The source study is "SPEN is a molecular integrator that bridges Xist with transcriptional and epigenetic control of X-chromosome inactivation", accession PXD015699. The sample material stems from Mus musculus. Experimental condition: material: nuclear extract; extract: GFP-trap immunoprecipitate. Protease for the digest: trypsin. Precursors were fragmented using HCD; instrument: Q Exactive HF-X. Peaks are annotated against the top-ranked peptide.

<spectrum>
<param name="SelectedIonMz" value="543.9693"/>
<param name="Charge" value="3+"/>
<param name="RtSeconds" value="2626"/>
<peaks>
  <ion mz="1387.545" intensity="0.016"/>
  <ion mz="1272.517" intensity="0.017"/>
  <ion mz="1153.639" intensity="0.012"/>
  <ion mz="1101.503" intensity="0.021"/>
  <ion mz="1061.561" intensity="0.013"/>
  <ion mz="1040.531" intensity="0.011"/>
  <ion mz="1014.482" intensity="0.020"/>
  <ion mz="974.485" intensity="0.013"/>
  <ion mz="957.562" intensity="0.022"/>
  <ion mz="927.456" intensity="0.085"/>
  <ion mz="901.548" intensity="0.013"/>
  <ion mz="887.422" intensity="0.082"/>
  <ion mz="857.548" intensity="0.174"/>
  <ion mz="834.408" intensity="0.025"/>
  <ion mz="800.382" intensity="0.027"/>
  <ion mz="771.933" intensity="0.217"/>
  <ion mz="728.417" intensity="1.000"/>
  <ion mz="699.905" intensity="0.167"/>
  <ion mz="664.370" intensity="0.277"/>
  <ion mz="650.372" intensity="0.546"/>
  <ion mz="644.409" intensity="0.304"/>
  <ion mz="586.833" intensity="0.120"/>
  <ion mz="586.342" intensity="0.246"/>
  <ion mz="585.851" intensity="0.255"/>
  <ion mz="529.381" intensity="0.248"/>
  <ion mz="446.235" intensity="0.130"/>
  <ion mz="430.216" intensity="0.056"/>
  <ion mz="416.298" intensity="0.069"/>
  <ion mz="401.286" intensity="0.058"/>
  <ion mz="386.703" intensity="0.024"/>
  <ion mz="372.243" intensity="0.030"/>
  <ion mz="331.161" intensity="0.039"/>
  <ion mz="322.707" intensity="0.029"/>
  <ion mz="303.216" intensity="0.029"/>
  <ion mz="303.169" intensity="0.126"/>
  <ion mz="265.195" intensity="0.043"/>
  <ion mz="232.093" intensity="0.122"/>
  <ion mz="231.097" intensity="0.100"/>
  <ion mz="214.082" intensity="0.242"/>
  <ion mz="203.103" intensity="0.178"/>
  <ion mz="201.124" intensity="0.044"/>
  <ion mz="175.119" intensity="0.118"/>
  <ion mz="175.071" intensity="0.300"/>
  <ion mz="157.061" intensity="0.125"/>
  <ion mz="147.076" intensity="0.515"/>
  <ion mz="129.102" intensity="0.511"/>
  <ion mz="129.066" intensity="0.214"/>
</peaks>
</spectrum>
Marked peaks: {"303.216": "y2 +RK", "416.298": "y3 +I", "529.381": "y4 +L", "265.195": "y4²⁺", "644.409": "y5 +D", "322.707": "y5²⁺", "372.243": "y6²⁺ +V", "585.851": "y10²⁺", "650.372": "y11²⁺ +E", "699.905": "y12²⁺ +V", "728.417": "y13²⁺ +G", "771.933": "y14²⁺ +S", "175.071": "b2 +SS", "232.093": "b3 +G", "331.161": "b4 +V", "887.422": "b9", "129.102": "y1-H2O", "157.061": "b2-H2O", "214.082": "b3-H2O", "147.076": "a2"}
Match: SSGVEGRDVVDLIRK, probability 99%
Elemental formula: C68H120N22O24
Calculated monoisotopic mass: 1628.8846 Da
Error: +0.9 ppm
Matched intensity: 69%
Neutral mass: 1628.886 Da